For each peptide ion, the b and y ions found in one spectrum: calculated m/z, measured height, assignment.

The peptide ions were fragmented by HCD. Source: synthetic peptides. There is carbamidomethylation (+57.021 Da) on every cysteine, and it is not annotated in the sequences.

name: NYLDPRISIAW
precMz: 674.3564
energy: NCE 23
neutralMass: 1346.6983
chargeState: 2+
MZ: [205.097, 276.134, 278.114, 389.218, 391.198, 476.250, 480.251, 506.225, 535.803, 536.793, 572.311, 617.335, 745.436, 759.378, 842.488, 872.462, 957.515, 959.495, 1070.599, 1072.579, 1143.616]
y: [46, 44, 68, 2, 40, 2, 2, 25, 4, 6, 27, 7, 1, 2, 100, 4, 52, 7, 69, 34, 46]
assignment: ["y1", "y2", "b2", "y3", "b3", "y4", "b8++", "b4", "y9++", "b9++", "b10++", "y10++", "y6", "b6", "y7", "b7", "y8", "b8", "y9", "b9", "b10"]

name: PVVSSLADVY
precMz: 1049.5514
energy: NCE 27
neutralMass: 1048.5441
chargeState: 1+
MZ: [197.128, 296.197, 383.229, 470.261, 583.345, 654.382, 754.362, 769.409, 868.477]
y: [20, 33, 21, 18, 20, 22, 2, 100, 32]
assignment: ["b2", "b3", "b4", "b5", "b6", "b7", "y7", "b8", "b9"]

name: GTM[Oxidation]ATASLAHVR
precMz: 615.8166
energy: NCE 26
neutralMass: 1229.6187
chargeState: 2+
MZ: [159.076, 175.119, 274.187, 306.112, 377.149, 411.246, 427.746, 463.264, 478.197, 482.283, 536.782, 549.234, 587.306, 595.367, 636.266, 682.399, 749.350, 753.437, 820.387, 854.484, 925.521, 957.446, 1056.514, 1072.557]
y: [4, 17, 17, 31, 27, 30, 8, 6, 24, 45, 100, 11, 14, 23, 4, 78, 3, 94, 6, 86, 74, 10, 10, 4]
assignment: ["b2", "y1", "y2", "b3", "b4", "y3", "y8++", "y9++", "b5", "y4", "y10++", "b6", "y11++", "y5", "b7", "y6", "b8", "y7", "b9", "y8", "y9", "b10", "b11", "y10"]

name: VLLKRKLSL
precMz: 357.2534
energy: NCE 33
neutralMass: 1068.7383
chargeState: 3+
MZ: [132.102, 213.160, 219.134, 372.758, 429.300, 454.339, 460.313, 485.842, 616.414, 744.509, 857.593]
y: [23, 9, 33, 48, 97, 3, 6, 58, 25, 100, 39]
assignment: ["y1", "b2", "y2", "y6++", "y7++", "b4", "y4", "y8++", "y5", "y6", "y7"]

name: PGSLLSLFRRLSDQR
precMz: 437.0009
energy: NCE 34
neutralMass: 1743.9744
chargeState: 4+
MZ: [155.081, 175.119, 242.114, 303.178, 355.198, 426.574, 464.269, 481.609, 501.963, 530.974, 549.981, 639.357, 695.899]
y: [5, 7, 4, 57, 2, 1, 7, 3, 5, 20, 100, 3, 3]
assignment: ["b2", "y1", "b3", "y2", "b4", "y10+++", "y11+++", "b13+++", "y12+++", "y13+++", "y14+++", "y10++", "y11++"]

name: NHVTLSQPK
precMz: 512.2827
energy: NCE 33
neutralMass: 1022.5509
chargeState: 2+
MZ: [147.113, 244.166, 252.109, 351.178, 372.224, 452.225, 455.261, 459.256, 565.309, 572.340, 652.341, 673.388, 772.456, 780.400]
y: [13, 78, 100, 33, 2, 10, 22, 16, 6, 10, 5, 64, 60, 4]
assignment: ["y1", "y2", "b2", "b3", "y3", "b4", "y8++", "y4", "b5", "y5", "b6", "y6", "y7", "b7"]

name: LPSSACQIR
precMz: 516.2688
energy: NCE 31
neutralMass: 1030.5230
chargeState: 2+
MZ: [175.119, 211.144, 288.203, 298.176, 411.200, 416.262, 459.727, 576.292, 647.329, 734.361, 821.393, 918.446]
y: [5, 8, 1, 2, 1, 2, 100, 10, 8, 16, 39, 12]
assignment: ["y1", "b2", "y2", "b3", "y7++", "y3", "y8++", "y4", "y5", "y6", "y7", "y8"]

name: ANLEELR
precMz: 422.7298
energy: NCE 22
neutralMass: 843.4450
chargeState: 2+
MZ: [175.119, 186.087, 288.203, 299.171, 330.190, 387.211, 417.246, 428.214, 546.288, 659.372, 773.415]
y: [9, 72, 20, 12, 16, 11, 82, 2, 82, 100, 7]
assignment: ["y1", "b2", "y2", "b3", "y5++", "y6++", "y3", "b4", "y4", "y5", "y6"]

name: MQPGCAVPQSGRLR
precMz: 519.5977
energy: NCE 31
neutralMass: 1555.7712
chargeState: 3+
MZ: [175.119, 260.106, 407.238, 456.772, 492.291, 572.306, 600.817, 649.343, 813.469]
y: [3, 12, 5, 2, 5, 6, 13, 100, 4]
assignment: ["y1", "b2", "y7++", "y8++", "y9++", "y10++", "y11++", "y12++", "y7"]

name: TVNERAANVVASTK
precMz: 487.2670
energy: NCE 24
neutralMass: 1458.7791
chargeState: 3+
MZ: [201.123, 335.193, 406.230, 428.717, 478.251, 505.298, 508.796, 573.317, 604.366, 630.339, 679.873, 718.409, 856.427, 955.496]
y: [10, 1, 5, 1, 2, 8, 1, 3, 2, 100, 6, 2, 3, 2]
assignment: ["b2", "y3", "y4", "b8++", "b9++", "y5", "y10++", "y11++", "y6", "y12++", "y13++", "y7", "b8", "b9"]